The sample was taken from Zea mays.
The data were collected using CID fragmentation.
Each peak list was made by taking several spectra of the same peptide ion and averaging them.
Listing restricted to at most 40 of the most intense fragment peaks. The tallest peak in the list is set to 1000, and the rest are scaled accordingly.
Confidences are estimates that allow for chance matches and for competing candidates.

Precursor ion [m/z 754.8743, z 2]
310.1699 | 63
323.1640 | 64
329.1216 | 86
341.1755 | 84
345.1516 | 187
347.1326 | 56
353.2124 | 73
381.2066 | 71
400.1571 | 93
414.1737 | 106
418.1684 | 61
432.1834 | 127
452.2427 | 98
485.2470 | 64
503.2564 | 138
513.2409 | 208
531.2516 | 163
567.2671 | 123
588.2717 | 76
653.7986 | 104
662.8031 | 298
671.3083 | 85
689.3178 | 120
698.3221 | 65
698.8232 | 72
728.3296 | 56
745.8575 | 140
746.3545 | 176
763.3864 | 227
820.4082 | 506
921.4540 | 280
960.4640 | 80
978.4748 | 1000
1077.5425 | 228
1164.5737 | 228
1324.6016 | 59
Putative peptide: IAC[Carbamidomethyl]SVGTGPVDAAYK
ID confidence: confident
Elemental formula: C65H105N17O22S
Backbone bonds with an ion: 12 of 14
Residues the ladder does not order: P9-V10, Y14-K15
Fragment matches: y2 = 310.1699 | C[Carbamidomethyl]SV-H2O internal = 329.1216 | b3 = 345.1516 | C[Carbamidomethyl]SV internal = 347.1326 | y3 = 381.2066 | b4-H2O = 414.1737 | AC[Carbamidomethyl]SV internal = 418.1684 | b4 = 432.1834 | y4 = 452.2427 | a5 = 503.2564 | b5-H2O = 513.2409 | b5 = 531.2516 | y5 = 567.2671 | b6 = 588.2717 | y13-H2O++ = 653.7986 | y13++ = 662.8031 | b7-H2O = 671.3083 | b7 = 689.3178 | y14++ = 698.3221 | y14++ isotope = 698.8232 | b8-H2O = 728.3296 | precursor-H2O++ = 745.8575 | precursor-H2O++ isotope = 746.3545 | y7 = 763.3864 | y8 = 820.4082 | y9 = 921.4540 | y10-H2O = 960.4640 | y10 = 978.4748 | y11 = 1077.5425 | y12 = 1164.5737 | y13 = 1324.6016